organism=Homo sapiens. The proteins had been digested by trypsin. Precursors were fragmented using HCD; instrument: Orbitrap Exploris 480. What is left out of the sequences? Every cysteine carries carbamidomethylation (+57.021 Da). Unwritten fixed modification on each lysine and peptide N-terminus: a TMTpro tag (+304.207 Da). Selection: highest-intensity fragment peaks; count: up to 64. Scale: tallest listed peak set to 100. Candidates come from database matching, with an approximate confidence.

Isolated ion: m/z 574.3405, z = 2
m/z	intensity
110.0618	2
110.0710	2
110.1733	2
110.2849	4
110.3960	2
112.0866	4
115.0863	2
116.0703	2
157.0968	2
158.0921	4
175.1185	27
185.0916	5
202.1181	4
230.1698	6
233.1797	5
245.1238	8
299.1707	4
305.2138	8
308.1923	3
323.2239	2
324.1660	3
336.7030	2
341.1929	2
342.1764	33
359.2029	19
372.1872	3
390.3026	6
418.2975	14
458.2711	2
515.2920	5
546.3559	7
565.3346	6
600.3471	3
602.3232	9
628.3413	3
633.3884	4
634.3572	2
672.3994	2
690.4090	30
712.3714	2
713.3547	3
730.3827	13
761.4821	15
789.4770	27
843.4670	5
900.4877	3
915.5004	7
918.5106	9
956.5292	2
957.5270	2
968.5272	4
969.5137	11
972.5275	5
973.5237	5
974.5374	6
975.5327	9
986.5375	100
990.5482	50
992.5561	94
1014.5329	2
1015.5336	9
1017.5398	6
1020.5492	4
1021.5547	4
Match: LQSGVPSR, very high
Monoisotopic mass: 1146.6682 Da
Bonds covered: 6 of 7
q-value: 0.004
Observed mass: 1146.666 Da
Termini: one end was not made by the enzyme
What each peak is:
112.09	Imm-R-NH3
158.09	y1-NH3
175.12	y1
245.12	y2-NH3
305.21	tag ion
341.19	y3-H2O
342.18	y3-NH3
359.20	y3
372.19	int. QSGV
390.30	a1
418.30	b1
458.27	y4
515.29	y5
546.36	b2
565.33	p-H2O^2
602.32	y6
633.39	b3
672.40	b4-H2O
690.41	b4
712.37	y7-H2O
713.35	y7-NH3
730.38	y7
761.48	a5
789.48	b5
956.53	b7-NH3
957.53	b7-NH3 M+1